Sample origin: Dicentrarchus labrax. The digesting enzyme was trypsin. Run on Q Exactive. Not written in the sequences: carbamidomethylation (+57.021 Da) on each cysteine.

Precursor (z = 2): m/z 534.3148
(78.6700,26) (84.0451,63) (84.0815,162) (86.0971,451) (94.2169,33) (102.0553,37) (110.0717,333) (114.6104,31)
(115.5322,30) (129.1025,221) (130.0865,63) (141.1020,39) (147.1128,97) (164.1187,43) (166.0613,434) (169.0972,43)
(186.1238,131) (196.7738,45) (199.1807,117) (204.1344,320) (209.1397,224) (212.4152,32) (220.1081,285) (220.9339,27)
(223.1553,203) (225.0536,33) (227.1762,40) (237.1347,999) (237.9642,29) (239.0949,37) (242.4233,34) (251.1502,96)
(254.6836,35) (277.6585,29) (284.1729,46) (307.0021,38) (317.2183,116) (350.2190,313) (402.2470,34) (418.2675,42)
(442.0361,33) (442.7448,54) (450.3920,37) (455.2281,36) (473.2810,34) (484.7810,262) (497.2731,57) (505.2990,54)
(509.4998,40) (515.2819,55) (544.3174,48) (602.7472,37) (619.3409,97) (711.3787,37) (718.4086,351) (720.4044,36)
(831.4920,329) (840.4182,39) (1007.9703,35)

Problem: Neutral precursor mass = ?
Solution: It is 1066.615 Da, since (m/z − 1.00728) × 2 gives that value.

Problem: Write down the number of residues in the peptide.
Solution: Length: 10 residues.

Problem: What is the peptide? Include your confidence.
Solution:
- VHIVNSTLGK - 99%

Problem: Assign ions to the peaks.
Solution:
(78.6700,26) [n/a] (84.0451,63) [n/a] (84.0815,162) [Imm-K-NH3] (86.0971,451) [Imm-L/I] (94.2169,33) [n/a] (102.0553,37) [n/a] (110.0717,333) [Imm-H] (114.6104,31) [n/a]
(115.5322,30) [n/a] (129.1025,221) [y1-H2O] (130.0865,63) [y1-NH3] (141.1020,39) [n/a] (147.1128,97) [y1] (164.1187,43) [n/a] (166.0613,434) [n/a] (169.0972,43) [n/a]
(186.1238,131) [y2-H2O] (196.7738,45) [n/a] (199.1807,117) [n/a] (204.1344,320) [y2] (209.1397,224) [a2] (212.4152,32) [n/a] (220.1081,285) [n/a] (220.9339,27) [n/a]
(223.1553,203) [internal HI-CO] (225.0536,33) [n/a] (227.1762,40) [n/a] (237.1347,999) [b2] (237.9642,29) [n/a] (239.0949,37) [n/a] (242.4233,34) [n/a] (251.1502,96) [internal HI]
(254.6836,35) [n/a] (277.6585,29) [n/a] (284.1729,46) [n/a] (307.0021,38) [n/a] (317.2183,116) [y3] (350.2190,313) [b3] (402.2470,34) [n/a] (418.2675,42) [y4]
(442.0361,33) [n/a] (442.7448,54) [n/a] (450.3920,37) [n/a] (455.2281,36) [n/a] (473.2810,34) [n/a] (484.7810,262) [y9²⁺] (497.2731,57) [n/a] (505.2990,54) [y5]
(509.4998,40) [n/a] (515.2819,55) [n/a] (544.3174,48) [n/a] (602.7472,37) [n/a] (619.3409,97) [y6] (711.3787,37) [n/a] (718.4086,351) [y7] (720.4044,36) [n/a]
(831.4920,329) [y8] (840.4182,39) [n/a] (1007.9703,35) [n/a]

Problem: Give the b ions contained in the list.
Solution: b2 and b3.

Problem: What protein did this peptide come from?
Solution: 2-amino-3-ketobutyrate coenzyme A ligase, mitochondrial (gcat, A0A8P4GJ67), residues 264 to 273.

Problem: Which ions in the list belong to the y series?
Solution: y1, y2, y3, y4, y5, y6, y7, y8 and y9.